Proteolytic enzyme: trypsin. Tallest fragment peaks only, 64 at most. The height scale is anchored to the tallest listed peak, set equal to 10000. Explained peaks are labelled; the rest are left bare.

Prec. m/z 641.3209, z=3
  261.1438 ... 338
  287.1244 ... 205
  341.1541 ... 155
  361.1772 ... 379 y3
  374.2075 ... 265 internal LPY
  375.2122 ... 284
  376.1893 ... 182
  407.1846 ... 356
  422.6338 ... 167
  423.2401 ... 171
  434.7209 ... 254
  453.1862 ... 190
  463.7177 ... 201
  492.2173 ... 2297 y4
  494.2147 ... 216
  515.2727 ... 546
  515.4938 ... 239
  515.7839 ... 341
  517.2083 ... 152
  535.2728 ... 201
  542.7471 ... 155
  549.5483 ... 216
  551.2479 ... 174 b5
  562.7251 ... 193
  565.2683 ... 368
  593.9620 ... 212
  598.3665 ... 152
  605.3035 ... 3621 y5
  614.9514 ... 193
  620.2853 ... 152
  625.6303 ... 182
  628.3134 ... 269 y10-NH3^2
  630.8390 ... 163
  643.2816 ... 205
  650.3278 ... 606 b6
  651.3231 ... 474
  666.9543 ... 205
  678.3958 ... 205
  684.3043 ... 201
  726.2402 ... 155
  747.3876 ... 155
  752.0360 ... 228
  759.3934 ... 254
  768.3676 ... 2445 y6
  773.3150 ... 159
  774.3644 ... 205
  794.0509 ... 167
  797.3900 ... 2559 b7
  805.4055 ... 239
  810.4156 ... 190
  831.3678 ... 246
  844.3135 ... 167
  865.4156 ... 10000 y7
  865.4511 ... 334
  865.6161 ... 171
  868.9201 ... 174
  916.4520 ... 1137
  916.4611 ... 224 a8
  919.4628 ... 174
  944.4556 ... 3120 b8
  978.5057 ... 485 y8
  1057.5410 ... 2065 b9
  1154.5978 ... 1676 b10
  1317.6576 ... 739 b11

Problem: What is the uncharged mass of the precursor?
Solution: Multiplying (m/z − 1.00728) by 3 gives a neutral mass of 1920.941 Da.

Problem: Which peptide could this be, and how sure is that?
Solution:
1. LGENHVFFLPYLMGER | high

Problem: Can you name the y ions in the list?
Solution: y3, y4, y5, y6, y7 and y8.

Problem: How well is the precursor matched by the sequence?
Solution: The theoretical m/z is 641.3258, which gives an error of -7.7 ppm.

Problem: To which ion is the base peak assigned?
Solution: The peak at m/z 865.4156 is y7: the last 7 residues (PYLMGER), charge 1+.

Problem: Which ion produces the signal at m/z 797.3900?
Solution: The m/z 797.3900 peak is b7, meaning the first 7 residues (LGENHVF), charge 1+.